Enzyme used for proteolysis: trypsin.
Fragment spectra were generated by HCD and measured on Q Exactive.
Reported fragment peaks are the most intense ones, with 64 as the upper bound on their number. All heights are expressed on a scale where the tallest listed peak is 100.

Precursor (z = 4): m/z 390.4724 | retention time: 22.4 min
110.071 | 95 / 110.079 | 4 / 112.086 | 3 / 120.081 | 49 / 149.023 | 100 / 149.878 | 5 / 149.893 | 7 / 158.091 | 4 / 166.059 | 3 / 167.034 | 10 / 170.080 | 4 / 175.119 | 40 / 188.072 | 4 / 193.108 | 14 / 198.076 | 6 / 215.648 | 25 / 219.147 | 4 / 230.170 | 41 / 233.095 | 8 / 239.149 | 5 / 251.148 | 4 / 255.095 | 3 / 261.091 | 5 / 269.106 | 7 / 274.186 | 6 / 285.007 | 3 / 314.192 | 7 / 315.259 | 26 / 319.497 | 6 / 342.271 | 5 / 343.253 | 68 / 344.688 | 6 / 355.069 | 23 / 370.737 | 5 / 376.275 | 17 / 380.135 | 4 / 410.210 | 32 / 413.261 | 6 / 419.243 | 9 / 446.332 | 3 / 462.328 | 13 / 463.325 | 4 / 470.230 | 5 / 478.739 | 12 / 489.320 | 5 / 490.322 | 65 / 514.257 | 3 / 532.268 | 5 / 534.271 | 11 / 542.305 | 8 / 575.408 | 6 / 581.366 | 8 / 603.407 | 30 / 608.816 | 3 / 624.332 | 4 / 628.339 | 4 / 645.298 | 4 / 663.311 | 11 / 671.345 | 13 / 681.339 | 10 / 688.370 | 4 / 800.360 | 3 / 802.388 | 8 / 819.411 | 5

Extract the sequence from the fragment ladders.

The precursor ion at m/z 390.4724 carries charge 4+, so its neutral mass is 1557.860 Da.

y series from the C-terminal end, starting value H2O + H+ (19.018):
y1 175.119: +156.101 = R
y? 688.370: +513.251 = a gap of unknown composition
y? 819.411: +131.041 = M
From the last y ion to the intact peptide (MH+): 739.46 = a gap of unknown composition

Series: b; read from: N-terminus; start: a proton (1.007):
b1 343.253: +342.246 = L/I with the terminal +229.16
b2 490.322: +147.069 = F
b3 603.407: +113.085 = L/I

Across the two ladders, b 603.407 to the complement of y 819.411: 137.06 = H

Reading, N- to C-terminus: [+229.1629]-LFLHM(513.251 Da)R (unresolved stretches are given as masses). L is written for L/I.

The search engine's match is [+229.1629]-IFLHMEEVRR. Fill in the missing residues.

513.251: EEVR, 513.255 by calculation
Whole peptide: calculated 1557.865 Da, measured 1557.860.

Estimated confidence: very strong, 99%
Fragment ions: 110.071 is immonium H, 112.086 is immonium R-NH3, 120.081 is immonium F, 158.091 is y1-NH3, 175.119 is y1, 215.648 is y3++, 230.170 is whole tag, 233.095 is int(ME-CO), 251.148 is int(LH), 261.091 is int(ME), 269.106 is int(HM), 314.192 is y2-NH3, 315.259 is a1, 319.497 is y7+++, 343.253 is b1, 344.688 is y5++, 370.737 is b4++, 410.210 is y6++, 413.261 is y3-NH3, 462.328 is a2, 470.230 is y7-NH3++, 478.739 is y7++, 490.322 is b2, 542.305 is y4-NH3, 575.408 is a3, 603.407 is b3, 608.816 is y9++, 671.345 is y5-NH3, 688.370 is y5, 802.388 is y6-NH3, 819.411 is y6